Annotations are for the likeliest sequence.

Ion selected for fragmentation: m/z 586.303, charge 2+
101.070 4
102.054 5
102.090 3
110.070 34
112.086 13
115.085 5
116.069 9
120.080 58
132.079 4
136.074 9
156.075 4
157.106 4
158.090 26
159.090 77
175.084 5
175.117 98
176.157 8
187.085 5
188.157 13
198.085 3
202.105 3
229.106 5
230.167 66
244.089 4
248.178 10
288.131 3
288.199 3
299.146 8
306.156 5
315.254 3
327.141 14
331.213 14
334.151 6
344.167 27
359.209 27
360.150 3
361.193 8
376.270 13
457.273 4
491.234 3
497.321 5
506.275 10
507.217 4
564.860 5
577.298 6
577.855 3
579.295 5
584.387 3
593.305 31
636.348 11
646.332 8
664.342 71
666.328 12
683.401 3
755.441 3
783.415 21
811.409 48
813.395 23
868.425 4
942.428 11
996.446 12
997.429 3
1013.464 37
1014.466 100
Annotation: {"102.05": "imm. E", "112.09": "imm. R-NH3", "120.08": "imm. F", "157.11": "y1-H2O", "158.09": "y1-NH3", "159.09": "imm. W", "175.12": "y1", "230.17": "tag ion", "306.16": "int. FW-CO", "331.21": "a1", "334.15": "int. FW", "344.17": "y2-NH3", "359.21": "b1", "361.19": "y2", "491.23": "y3-NH3", "506.28": "b2", "577.30": "precursor-H2O++", "579.30": "y4", "593.31": "b3", "636.35": "a4", "646.33": "b4-H2O", "664.34": "b4", "666.33": "y5", "783.42": "a5", "811.41": "b5", "813.40": "y6"}
Sequence: [+229.1629]-EFSAFWR
Match confidence: 0.99
Mods: a TMT 6/10/11-plex tag on the N-terminus | Formula: C54[13C]4H79N12[15N]O13 | Calculated monoisotopic mass: 1170.6025 Da | Matched intensity: 65% | Bond coverage: 6 of 6 | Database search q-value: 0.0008 | Protein: Uncharacterized protein (NEMVEDRAFT_v1g238238, A7RH65) | Residues: 107-113 | Observed mass: 1170.591 Da | Residues whose order the peaks leave open: none

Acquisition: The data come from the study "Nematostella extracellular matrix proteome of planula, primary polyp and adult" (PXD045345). Source species: Nematostella vectensis. Recorded for this sample: material: decellularized mesoglea (extracellular matrix). Proteolytic enzyme: trypsin. The experiment used Q Exactive as its mass spectrometer.